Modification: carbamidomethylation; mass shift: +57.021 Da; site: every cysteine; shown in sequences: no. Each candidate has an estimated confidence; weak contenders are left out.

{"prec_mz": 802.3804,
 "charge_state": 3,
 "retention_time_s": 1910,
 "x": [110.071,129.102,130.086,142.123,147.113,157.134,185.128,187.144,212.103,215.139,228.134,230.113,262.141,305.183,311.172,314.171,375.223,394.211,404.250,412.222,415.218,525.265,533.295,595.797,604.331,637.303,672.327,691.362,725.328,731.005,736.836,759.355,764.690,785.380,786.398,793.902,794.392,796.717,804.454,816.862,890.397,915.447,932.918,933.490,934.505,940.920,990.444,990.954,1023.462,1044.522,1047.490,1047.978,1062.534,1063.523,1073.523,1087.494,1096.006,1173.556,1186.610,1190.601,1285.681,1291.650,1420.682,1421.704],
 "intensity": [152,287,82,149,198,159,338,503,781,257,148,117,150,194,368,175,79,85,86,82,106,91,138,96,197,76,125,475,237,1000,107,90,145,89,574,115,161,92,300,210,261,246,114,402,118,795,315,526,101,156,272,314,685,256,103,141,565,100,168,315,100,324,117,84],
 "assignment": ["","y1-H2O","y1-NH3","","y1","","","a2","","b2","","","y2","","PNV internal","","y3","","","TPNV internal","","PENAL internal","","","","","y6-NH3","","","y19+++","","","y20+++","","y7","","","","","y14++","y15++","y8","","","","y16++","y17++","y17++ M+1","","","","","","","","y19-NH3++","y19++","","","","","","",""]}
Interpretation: ITPNVTFCDENAKEPENALDK [0.99]
Formula: C102H161N27O38S; Theoretical neutral mass: 2404.1217 Da; Precursor error: -0.9 ppm; Share of listed intensity explained: 45%; Cleavages seen: 11 of 20; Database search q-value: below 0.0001; Protein's organism: Homo sapiens; Order taken from the database: P3-N4, C8-K13, P15-A18

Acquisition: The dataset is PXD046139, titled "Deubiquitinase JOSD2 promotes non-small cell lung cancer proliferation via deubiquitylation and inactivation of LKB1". The biological material was derived from Homo sapiens. Sample details: material: cell lysate affinity pull-down. Digestion protease: trypsin. These are HCD spectra acquired on Q Exactive Plus.